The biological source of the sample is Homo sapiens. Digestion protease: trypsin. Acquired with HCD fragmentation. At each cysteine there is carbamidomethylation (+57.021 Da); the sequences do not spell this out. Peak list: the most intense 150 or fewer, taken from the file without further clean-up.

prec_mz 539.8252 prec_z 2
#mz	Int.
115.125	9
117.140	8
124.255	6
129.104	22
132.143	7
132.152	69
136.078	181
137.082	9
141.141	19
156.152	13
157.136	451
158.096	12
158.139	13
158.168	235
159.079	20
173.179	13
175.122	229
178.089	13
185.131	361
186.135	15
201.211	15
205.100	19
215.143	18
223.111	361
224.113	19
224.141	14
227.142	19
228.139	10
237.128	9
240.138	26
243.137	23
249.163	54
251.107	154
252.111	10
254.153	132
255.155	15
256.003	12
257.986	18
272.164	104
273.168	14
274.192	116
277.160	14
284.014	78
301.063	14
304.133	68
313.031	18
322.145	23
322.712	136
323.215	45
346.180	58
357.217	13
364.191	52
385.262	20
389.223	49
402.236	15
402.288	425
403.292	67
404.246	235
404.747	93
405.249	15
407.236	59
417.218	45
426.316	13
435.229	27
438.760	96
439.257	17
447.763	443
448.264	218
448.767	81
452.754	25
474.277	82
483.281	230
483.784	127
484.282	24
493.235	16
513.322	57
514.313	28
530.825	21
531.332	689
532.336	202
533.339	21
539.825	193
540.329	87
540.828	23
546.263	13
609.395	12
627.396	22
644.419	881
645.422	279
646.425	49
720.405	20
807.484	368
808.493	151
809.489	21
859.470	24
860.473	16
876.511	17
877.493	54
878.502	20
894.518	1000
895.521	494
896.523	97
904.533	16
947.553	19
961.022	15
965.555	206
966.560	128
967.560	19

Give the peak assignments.
136.078  Y immonium
137.082  Y immonium iso1
157.136  a2
158.096  y1-NH3
158.139  a2 iso1
159.079  internal AS
175.122  y1
185.131  b2
186.135  b2 iso1
254.153  b3-H2O
255.155  b3-H2O iso1
272.164  b3
273.168  b3 iso1
274.192  y2
322.712  y5^2
323.215  y5^2 iso1
404.246  y6^2
404.747  y6^2 iso1
405.249  y6^2 iso2
417.218  b4-H2O
435.229  b4
438.760  y7-H2O^2
447.763  y7^2
448.264  y7^2 iso1
448.767  y7^2 iso2
474.277  y8-H2O^2
483.281  y8^2
483.784  y8^2 iso1
484.282  y8^2 iso2
513.322  y4-H2O
514.313  y4-NH3
530.825  parent-H2O^2
531.332  y4
532.336  y4 iso1
533.339  y4 iso2
539.825  parent^2
540.329  parent^2 iso1
540.828  parent^2 iso2
627.396  y5-NH3
644.419  y5
645.422  y5 iso1
646.425  y5 iso2
807.484  y6
808.493  y6 iso1
809.489  y6 iso2
876.511  y7-H2O
877.493  y7-NH3
878.502  y7-NH3 iso1
894.518  y7
895.521  y7 iso1
896.523  y7 iso2
904.533  b8
947.553  y8-H2O
965.555  y8
966.560  y8 iso1
967.560  y8 iso2

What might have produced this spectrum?
LASYLTRVR (confidence 0.99)

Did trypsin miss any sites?
Yes: after R7 (1 in all).

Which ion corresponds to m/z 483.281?
Assignment for m/z 483.281: y8^2, i.e. the last 8 residues (ASYLTRVR), charge 2+.

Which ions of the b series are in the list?
b2, b3, b4 and b8.

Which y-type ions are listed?
y1, y2, y4, y5, y6, y7 and y8.